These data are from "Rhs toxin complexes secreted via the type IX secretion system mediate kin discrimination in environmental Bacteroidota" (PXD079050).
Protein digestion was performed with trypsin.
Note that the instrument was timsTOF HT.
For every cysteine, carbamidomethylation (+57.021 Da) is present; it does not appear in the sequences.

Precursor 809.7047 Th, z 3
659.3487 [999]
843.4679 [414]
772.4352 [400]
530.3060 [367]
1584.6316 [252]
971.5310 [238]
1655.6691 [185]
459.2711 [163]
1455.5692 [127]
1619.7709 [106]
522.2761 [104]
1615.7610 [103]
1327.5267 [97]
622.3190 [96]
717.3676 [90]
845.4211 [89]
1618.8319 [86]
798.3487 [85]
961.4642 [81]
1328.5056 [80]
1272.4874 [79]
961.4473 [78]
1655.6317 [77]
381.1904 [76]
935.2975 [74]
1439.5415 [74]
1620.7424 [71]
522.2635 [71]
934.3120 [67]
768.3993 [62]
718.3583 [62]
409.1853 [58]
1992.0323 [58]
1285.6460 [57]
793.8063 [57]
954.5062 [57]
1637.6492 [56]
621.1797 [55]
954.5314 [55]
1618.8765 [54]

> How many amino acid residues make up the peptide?
A total of 22 residues.

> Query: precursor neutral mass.
2426.092 Da; that is (m/z − 1.00728) times 3.

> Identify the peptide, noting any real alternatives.
GFGFIEM(+15.99)NDDEGQQAIEALNGR (confidence 99%)

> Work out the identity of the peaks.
{"a4": 381.1904, "b4": 409.1853, "y4": 459.2711, "b5": 522.2761, "y5": 530.3060, "y6": 659.3487, "y7": 772.4352, "b7": 798.3487, "y8": 843.4679, "y9-NH3": 954.5062, "y9": 971.5310, "y12": 1285.6460, "b12": 1328.5056, "b13-NH3": 1439.5415, "b14": 1584.6316, "b15-H2O": 1637.6492, "b15": 1655.6691}

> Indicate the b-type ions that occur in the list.
b4, b5, b7, b12, b14 and b15.

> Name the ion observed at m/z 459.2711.
The ion at m/z 459.2711 is y4, corresponding to the last 4 residues (LNGR), charge 1+.